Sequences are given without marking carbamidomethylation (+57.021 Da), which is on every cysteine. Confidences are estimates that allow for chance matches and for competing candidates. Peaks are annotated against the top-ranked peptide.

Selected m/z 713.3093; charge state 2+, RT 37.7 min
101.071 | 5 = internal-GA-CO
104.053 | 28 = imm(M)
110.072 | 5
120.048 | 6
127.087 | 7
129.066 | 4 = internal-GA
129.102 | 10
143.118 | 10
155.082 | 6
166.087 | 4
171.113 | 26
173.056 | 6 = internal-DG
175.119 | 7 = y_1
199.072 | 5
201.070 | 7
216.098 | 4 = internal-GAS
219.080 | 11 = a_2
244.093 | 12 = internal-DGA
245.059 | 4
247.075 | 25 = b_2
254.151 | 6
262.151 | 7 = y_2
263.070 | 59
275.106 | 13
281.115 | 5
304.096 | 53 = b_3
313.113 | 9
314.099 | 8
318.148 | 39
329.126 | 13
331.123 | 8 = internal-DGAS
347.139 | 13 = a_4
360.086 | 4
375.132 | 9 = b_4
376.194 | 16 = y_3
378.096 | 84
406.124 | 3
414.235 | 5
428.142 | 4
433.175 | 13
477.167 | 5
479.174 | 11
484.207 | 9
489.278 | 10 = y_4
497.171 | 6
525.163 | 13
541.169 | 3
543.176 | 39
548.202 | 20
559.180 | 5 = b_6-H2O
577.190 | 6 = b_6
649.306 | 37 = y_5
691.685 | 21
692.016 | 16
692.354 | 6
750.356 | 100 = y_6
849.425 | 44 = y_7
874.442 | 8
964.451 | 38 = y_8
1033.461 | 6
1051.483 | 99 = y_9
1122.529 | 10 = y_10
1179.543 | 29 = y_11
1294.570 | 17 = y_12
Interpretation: MDGASN[Deamidated]VTCINSR, firm
Elemental formula: C54H92N18O23S2; Calculated mass: 1424.6024 Da; Error: +1.1 ppm; Cleavages seen: 12 of 12; Neutral mass: 1424.604 Da; Order not shown by the fragments: none

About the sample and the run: The sample was prepared from Homo sapiens. Conditions of this sample: material: lung tissue; clinical group: lung adenocarcinoma tumor; method: nanoLC-MS/MS, Q Exactive Plus, data-dependent, label-free. Proteolysis was carried out with trypsin. Fragmentation technique: HCD.